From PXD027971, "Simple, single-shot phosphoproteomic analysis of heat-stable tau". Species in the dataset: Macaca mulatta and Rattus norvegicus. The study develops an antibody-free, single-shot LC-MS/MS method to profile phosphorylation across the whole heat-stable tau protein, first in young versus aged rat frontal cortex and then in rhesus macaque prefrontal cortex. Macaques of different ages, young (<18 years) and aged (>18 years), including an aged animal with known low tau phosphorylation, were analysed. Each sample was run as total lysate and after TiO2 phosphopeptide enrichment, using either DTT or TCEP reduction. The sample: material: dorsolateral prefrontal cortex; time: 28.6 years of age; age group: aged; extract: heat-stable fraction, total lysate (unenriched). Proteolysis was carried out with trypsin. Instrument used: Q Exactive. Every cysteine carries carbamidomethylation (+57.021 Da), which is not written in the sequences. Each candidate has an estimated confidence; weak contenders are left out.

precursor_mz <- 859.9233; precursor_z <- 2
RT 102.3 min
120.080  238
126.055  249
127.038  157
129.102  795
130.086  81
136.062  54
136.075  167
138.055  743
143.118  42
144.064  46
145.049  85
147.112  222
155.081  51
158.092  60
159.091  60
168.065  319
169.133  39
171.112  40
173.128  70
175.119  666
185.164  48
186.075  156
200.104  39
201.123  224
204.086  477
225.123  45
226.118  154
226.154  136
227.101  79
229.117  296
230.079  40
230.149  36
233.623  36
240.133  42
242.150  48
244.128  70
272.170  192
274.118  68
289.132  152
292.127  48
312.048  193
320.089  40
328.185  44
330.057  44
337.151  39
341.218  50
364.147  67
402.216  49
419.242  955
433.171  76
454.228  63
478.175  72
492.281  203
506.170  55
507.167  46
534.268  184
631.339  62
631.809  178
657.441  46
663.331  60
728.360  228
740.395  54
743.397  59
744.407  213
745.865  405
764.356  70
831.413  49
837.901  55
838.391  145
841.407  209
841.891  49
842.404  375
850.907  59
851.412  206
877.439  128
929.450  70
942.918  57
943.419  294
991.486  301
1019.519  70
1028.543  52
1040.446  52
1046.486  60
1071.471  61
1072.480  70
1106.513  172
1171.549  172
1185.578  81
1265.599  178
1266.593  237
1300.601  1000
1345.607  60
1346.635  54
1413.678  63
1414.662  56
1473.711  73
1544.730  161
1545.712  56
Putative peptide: VEVERDNLTEDIMR
Conf.: very high
Formula: C70H119N21O27S
Theoretical neutral mass: 1717.8305 Da
Precursor mass error: +0.9 ppm
Share of listed intensity explained: 41%
Bond coverage: 11 of 13
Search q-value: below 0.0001
Source protein: Vimentin (VIM, G7N1N6)
Residues: 171-184
Species: Macaca mulatta
Stretches of unproven order: V1-E2, T9-E10
Explained peaks: 175.119 [y1]; 419.242 [y3]; 534.268 [y4]; 764.356 [y6]; 877.439 [y7]; 991.486 [y8]; 1106.513 [y9]; 631.809 [y10²⁺]; 745.865 [y12²⁺]; 229.117 [b2]; 328.185 [b3]; 728.360 [b6]; 842.404 [b7]; 1185.578 [b10]; 1300.601 [b11]; 1413.678 [b12]; 1544.730 [b13]; 158.092 [y1-NH3]; 289.132 [y2-NH3]; 402.216 [y3-NH3]; 1473.711 [y12-NH3]; 201.123 [a2]; 850.907 [precursor-H2O²⁺]; 851.412 [precursor-NH3²⁺]